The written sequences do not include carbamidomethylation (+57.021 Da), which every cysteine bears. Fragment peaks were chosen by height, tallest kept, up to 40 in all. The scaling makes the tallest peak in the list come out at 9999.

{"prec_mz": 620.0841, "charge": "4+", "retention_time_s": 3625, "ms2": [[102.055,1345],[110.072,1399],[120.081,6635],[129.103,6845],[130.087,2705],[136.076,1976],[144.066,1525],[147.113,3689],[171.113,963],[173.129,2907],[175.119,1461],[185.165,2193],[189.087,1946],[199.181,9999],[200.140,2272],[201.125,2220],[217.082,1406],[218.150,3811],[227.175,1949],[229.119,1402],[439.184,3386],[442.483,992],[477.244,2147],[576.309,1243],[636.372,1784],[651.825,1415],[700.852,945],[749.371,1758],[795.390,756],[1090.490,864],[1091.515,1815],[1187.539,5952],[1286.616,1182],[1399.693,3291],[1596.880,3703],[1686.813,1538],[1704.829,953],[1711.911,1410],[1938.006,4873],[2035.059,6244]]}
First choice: IIDTPPEN[Deamidated]GHRPSVDVLFASIAK
Assignment confidence: more likely than not, 75%
Lower-ranked matches: something else, less likely, 25%
Measured neutral mass: 2476.307 Da
Matched peaks:
imm E 102.055
imm H 110.072
imm F 120.081
y1-H2O 129.103
y1-NH3 130.087
y1 147.113
internal DT-CO 189.087
a2 199.181
y2-H2O 200.140
y2-NH3 201.125
internal DT 217.082
y2 218.150
b2 227.175
internal ID 229.119
internal PPEN[Deamidated] 439.184
y6 636.372
b14-NH3++ 749.371
y15 1596.880
y16 1711.911
y18 1938.006
y19 2035.059

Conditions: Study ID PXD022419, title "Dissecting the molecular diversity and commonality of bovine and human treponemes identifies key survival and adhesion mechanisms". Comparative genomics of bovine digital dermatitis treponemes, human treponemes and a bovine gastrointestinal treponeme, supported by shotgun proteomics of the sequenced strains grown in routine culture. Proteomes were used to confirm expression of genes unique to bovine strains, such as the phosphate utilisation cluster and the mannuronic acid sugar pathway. Recorded for this sample: material: cell pellet. Digestion was done with trypsin. Measurements were performed with Q Exactive as the instrument.